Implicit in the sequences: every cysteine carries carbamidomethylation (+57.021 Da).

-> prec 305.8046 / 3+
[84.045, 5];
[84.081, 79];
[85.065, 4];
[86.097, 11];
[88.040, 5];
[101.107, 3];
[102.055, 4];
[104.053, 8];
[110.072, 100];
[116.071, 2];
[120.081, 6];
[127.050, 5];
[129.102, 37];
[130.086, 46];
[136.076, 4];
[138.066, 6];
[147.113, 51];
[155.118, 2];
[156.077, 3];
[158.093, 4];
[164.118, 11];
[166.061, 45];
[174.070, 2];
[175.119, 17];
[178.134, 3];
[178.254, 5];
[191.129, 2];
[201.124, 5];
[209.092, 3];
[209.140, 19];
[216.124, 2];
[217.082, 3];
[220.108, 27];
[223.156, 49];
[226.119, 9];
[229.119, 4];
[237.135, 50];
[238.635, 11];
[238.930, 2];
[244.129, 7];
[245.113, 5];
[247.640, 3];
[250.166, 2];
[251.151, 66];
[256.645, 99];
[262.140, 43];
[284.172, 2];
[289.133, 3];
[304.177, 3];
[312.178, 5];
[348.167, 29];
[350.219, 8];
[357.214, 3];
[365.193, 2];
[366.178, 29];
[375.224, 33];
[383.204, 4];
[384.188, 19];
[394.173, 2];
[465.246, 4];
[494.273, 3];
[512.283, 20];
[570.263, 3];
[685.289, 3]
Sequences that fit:
#1 VMDEEHR 90%
Molecular formula: C36H58N12O14S; Calculated mass: 914.3916 Da; Bond coverage: 4 of 6; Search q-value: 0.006; Source protein: WD repeat-containing protein 46 (WDR46, O15213); Position in protein: 572-578; Organism: Homo sapiens; Neutral mass: 914.392 Da; Residues the ladder does not order: V1-M2
Interpreted peaks:
- immonium H, 110.072
- y1, 175.119
- immonium M, 104.053
- immonium E-H2O, 84.045
- immonium D, 88.040
- y2, 312.178
- y1-NH3, 158.093
- immonium E, 102.055
- y5, 685.289
- y4, 570.263

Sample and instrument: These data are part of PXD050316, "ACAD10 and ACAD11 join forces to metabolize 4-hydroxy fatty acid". Source organism: Homo sapiens. Recorded for this sample: material: cell lysate affinity pull-down; extract: anti-HA pull-down. Digested with trypsin. For these measurements the instrument was Orbitrap Fusion Lumos and fragmentation was done by HCD.